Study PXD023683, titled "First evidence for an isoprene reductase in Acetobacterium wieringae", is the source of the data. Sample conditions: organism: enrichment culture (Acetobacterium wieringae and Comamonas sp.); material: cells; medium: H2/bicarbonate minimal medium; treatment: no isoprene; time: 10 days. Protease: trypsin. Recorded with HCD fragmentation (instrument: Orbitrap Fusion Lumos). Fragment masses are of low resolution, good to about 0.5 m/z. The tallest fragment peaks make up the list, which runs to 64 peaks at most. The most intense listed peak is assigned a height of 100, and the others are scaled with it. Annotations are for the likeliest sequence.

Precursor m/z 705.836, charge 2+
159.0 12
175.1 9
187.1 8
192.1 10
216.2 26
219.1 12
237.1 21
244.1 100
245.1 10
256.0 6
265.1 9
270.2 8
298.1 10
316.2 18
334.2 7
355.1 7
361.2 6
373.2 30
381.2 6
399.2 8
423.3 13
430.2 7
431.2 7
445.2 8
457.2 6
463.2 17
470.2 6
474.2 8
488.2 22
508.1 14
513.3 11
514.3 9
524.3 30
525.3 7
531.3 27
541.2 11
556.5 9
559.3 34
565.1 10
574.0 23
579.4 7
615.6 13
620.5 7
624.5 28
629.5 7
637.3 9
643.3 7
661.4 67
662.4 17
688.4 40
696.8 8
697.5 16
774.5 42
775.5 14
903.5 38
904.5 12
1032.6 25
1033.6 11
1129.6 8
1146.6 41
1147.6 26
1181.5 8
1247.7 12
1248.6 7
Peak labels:
* 661.4 = y5
* 774.5 = y6
* 1146.6 = y9
* 903.5 = y7
* 524.3 = y4
* 624.5 = y10 2+
* 1147.6 = y9 M+1
* 1032.6 = y8
* 574.0 = y9 2+
* 237.1 = a2
* 662.4 = y5 M+1
* 775.5 = y6 M+1
* 423.3 = y3
* 904.5 = y7 M+1
* 1247.7 = y10
* 1033.6 = y8 M+1
* 175.1 = y1
* 265.1 = b2
* 637.3 = b5
* 1129.6 = y9-NH3
* 696.8 = parent-H2O 2+
* 525.3 = y4 M+1
* 643.3 = y5-H2O
* 1248.6 = y10 M+1
* 361.2 = b3-H2O
Possible identities:
1. YTNEEIHTFTR	0.99
Modifications: none
Matched intensity: 46%
Bond coverage: 9 of 10
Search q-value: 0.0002
Precursor neutral mass: 1409.657 Da
Stretches of unproven order: F9-T10